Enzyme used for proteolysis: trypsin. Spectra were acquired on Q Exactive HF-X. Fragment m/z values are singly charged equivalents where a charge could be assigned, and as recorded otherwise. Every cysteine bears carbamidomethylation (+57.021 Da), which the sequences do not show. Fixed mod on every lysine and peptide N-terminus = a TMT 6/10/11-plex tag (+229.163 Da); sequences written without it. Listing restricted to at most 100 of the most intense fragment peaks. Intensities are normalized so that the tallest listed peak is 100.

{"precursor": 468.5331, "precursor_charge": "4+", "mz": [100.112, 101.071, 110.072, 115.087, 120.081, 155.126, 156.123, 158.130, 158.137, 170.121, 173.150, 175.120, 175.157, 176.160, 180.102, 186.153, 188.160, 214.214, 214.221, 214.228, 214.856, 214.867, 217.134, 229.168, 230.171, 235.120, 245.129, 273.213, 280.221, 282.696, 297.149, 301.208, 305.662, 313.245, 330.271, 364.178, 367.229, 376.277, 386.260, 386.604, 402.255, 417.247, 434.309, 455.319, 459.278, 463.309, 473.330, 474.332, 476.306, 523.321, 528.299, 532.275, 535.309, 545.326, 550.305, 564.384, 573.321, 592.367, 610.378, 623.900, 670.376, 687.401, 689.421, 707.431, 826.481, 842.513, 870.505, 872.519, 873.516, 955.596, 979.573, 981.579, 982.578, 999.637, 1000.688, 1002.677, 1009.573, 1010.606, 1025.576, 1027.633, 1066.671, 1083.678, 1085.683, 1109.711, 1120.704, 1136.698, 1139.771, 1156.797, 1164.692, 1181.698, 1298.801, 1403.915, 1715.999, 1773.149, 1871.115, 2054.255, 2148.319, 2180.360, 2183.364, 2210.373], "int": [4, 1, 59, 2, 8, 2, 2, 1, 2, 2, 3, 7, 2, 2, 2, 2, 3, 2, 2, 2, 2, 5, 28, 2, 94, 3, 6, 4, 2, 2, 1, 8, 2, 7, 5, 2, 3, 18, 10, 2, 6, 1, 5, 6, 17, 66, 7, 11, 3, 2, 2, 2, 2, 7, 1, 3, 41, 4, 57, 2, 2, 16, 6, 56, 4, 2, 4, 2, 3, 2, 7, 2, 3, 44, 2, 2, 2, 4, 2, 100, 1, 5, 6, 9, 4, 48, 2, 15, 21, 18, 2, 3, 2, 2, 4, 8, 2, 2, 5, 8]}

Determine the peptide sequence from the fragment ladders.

The neutral mass calculated from the precursor m/z 468.5331 and charge 4+ is 1870.103 Da.

y ions, from the C-terminus, starting at water plus a proton (19.018):
y1 376.277: +357.259 = K(+229.16)
y2 463.309: +87.032 = S
y3 610.378: +147.069 = F
y4 707.431: +97.053 = P
y 1298.801: +591.370 = a stretch that the mass alone does not identify
From the final y ion to the whole peptide (MH+): 572.31 = a stretch that the mass alone does not identify

b ions: N-terminus first, starting mass one proton (1.007):
b1 301.208: +300.201 = A with the terminal +229.16
b2 402.255: +101.047 = T
b3 459.278: +57.023 = G
b4 573.321: +114.043 = N
b5 670.376: +97.055 = P
b6 1027.633: +357.257 = K(+229.16)
b7 1164.692: +137.059 = H

ATGNPKHPFSK, calculated mass 1870.103 Da, is the peptide that was matched.

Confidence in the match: 99%
Peak assignments: imm(H) (110.072); imm(F) (120.081); internal PF-CO (217.134); intact tag (230.171); internal HP (235.120); internal PF (245.129); a1 (273.213); b1 (301.208); y1 (376.277); b2 (402.255); internal PK (455.319); b3 (459.278); y2 (463.309); a4 (545.326); b4 (573.321); y3-H2O (592.367); y3 (610.378); b5 (670.376); y4-H2O (689.421); y4 (707.431); y5-H2O (826.481); a6 (999.637); b6-NH3 (1010.606); b6 (1027.633); a7 (1136.698); b7 (1164.692); y7 (1298.801); precursor (1871.115)